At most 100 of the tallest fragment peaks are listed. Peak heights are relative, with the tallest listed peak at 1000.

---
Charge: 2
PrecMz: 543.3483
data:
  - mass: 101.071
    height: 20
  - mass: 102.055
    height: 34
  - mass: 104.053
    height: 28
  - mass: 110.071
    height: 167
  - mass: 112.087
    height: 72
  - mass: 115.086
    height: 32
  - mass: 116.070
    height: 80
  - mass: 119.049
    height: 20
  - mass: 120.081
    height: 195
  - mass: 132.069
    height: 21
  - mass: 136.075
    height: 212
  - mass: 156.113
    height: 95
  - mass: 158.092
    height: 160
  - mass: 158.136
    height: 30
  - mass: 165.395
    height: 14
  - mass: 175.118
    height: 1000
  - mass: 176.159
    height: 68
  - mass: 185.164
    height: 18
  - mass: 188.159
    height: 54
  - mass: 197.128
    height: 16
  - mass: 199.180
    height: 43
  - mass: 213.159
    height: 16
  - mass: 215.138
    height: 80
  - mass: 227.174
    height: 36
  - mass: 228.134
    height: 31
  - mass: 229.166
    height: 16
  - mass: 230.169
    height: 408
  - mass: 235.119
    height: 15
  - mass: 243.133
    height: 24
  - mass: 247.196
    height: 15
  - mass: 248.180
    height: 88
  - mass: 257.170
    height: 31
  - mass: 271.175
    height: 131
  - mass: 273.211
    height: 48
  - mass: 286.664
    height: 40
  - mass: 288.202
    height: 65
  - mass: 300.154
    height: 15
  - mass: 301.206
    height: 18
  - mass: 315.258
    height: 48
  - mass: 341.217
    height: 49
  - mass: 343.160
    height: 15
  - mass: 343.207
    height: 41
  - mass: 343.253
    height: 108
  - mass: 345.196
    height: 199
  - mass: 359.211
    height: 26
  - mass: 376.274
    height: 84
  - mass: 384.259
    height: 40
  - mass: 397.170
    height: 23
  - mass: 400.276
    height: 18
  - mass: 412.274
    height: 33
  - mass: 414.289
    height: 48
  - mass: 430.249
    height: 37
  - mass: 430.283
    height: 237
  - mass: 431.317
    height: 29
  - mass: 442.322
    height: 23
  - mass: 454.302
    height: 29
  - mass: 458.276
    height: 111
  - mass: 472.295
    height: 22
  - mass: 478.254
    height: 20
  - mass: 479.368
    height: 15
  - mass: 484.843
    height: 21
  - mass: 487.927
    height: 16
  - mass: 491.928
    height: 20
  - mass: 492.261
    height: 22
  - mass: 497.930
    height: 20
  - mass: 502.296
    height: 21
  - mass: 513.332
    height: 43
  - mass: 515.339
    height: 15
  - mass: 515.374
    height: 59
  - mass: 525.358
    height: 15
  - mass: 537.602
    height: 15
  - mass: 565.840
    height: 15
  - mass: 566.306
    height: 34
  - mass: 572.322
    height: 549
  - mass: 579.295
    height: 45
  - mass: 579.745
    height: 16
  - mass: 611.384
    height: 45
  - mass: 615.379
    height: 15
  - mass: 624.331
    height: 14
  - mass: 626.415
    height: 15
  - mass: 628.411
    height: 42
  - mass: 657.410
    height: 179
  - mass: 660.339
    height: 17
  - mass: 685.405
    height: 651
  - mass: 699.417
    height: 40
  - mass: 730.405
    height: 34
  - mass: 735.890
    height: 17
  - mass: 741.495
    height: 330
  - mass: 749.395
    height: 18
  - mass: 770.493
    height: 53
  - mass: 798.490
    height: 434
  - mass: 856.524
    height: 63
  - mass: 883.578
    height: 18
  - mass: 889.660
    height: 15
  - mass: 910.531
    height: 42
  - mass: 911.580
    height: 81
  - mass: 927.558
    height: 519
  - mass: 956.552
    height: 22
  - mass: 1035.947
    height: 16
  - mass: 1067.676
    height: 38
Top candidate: [TMT6plex]-DLNLLLR
Confidence in the match: possible
Runners-up: [TMT6plex]-DLNLLIR - possible
The I/L forms fit the peaks equally well.
Peak annotations (top candidate): 112.087 is imm R-NH3, 158.092 is y(1)-NH3+, 175.118 is y(1)+, 199.180 is int. LL-CO, 227.174 is int. LL, 228.134 is int. LN, 230.169 is intact tag, 271.175 is y(2)-NH3+, 288.202 is y(2)+, 341.217 is int. LNL, 345.196 is b(1)+, 384.259 is y(3)-NH3+, 430.283 is a(2)+, 454.302 is int. LNLL, 458.276 is b(2)+, 572.322 is b(3)+, 611.384 is y(5)-NH3+, 628.411 is y(5)+, 657.410 is a(4)+, 685.405 is b(4)+, 741.495 is y(6)+, 770.493 is a(5)+, 798.490 is b(5)+, 883.578 is a(6)+, 911.580 is b(6)+

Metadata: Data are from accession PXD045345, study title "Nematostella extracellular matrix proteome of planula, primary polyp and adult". Sample origin: Nematostella vectensis. Experimental condition: material: decellularized mesoglea (extracellular matrix). Digested with trypsin. Which instrument? Q Exactive.